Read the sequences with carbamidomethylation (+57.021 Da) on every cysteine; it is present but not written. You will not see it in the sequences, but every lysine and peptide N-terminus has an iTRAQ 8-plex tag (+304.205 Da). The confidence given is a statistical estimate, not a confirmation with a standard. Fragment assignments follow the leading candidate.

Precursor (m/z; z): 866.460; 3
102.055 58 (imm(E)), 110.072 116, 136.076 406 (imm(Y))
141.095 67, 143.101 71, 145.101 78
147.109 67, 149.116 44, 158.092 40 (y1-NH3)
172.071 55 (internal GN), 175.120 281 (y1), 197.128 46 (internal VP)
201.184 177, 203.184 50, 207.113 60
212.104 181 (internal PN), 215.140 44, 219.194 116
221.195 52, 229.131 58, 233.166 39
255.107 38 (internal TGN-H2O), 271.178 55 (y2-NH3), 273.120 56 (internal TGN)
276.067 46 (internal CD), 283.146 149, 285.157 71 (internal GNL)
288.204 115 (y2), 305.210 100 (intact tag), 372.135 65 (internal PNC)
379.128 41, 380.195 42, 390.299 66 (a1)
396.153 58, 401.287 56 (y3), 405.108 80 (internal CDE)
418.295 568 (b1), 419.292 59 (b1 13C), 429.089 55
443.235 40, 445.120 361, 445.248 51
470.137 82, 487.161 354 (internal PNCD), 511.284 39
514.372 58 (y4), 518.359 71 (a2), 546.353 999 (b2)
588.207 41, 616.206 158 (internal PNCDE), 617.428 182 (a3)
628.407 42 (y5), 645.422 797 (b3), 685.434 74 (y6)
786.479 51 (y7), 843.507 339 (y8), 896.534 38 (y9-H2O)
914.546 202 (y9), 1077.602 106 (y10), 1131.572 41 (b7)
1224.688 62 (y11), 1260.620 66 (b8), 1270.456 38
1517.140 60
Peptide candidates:
#1 IQVPNCDEIFYAGTGNLLLR - 0.99
Modifications: only the fixed ones
Molecular formula: C109[13C]7H185N30[15N]O34S
Share of listed intensity explained: 74%
Backbone bonds with an ion: 16 of 19
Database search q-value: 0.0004
Protein: Coatomer subunit alpha (Copa, G3V6T1)

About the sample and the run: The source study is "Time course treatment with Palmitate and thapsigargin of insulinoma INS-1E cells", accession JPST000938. The sample derives from Rattus rattus. Conditions of this sample: material: INS-1E insulinoma cells; strain: INS-1E. Enzyme: trypsin. The fragmentation method was HCD, and the measurements were made on LTQ Orbitrap Velos.